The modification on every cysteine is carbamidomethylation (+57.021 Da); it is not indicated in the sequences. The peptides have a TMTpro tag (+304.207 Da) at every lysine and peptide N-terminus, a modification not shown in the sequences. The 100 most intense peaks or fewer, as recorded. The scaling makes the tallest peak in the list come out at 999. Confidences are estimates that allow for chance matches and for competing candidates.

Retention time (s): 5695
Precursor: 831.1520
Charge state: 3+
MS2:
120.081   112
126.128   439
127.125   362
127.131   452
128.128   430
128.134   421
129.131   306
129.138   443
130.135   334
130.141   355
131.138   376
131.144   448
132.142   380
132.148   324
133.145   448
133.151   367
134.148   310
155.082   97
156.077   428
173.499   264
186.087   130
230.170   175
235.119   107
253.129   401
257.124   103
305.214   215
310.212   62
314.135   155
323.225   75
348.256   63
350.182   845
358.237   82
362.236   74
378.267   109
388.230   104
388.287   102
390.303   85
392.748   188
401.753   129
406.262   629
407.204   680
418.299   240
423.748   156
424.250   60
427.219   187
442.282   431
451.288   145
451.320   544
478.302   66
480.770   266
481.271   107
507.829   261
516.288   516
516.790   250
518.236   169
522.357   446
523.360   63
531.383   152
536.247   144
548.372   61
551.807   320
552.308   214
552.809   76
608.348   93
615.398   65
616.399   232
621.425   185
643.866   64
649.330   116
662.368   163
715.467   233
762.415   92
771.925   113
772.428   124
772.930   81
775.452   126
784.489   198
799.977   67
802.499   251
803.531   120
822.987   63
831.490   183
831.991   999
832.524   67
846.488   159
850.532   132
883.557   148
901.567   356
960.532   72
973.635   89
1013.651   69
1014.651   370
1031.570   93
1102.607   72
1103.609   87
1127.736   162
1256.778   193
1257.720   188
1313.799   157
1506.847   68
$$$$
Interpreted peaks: 451.320 y1; 522.357 y2; 621.425 y3; 850.532 y5; 418.299 b1; 662.368 b3; 775.452 b4; 846.488 b5; 960.532 b6; 1031.570 b7; 1102.607 b8; 390.303 a1; 305.214 whole tag; 126.128 reporter ion; 127.125 reporter ion; 127.131 reporter ion; 128.128 reporter ion; 128.134 reporter ion; 129.131 reporter ion; 129.138 reporter ion; 130.135 reporter ion; 130.141 reporter ion; 131.138 reporter ion; 131.144 reporter ion; 132.142 reporter ion; 132.148 reporter ion; 133.145 reporter ion; 133.151 reporter ion; 134.148 reporter ion; 523.360 y2 M+1; 1103.609 b8 M+1
Best candidate: LEDIANAALAANAVTQVAK
Match confidence: 99%
PTMs: only the fixed ones
Molecular formula: C97[13C]14H189N25[15N]4O34
Precursor mass error: +1.6 ppm
Backbone bonds with an ion: 11 of 18
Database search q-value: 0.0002
Taxon: Rattus norvegicus
Residues the ladder does not order: E2-D3, L9-V14, T15-Q16

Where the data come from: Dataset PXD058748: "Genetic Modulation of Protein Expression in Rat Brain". The biological source of the sample is Rattus norvegicus. The sample: material: whole brain. For digestion, trypsin was used. Note that the data were acquired on Orbitrap Fusion with HCD fragmentation.